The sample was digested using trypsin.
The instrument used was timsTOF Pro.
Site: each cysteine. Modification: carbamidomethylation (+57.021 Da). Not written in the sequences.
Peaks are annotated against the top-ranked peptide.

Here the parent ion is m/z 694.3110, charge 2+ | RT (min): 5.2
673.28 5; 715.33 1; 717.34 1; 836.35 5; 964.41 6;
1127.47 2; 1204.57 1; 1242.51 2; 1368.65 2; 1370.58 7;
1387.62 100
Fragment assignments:
- 673.28: b(6)
- 836.35: b(7)
- 964.41: b(8)
- 1127.47: b(9)
- 1387.62: precursor
Proposed sequence: RSENADYQYNK
Reliability: 0.90
Monoisotopic mass: 1386.6164 Da | Backbone bonds with an ion: 4 of 10 | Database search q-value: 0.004 | Neutral mass: 1386.607 Da | Cleavage: one end was not made by the enzyme | Residues the ladder does not order: R1-D6, N10-K11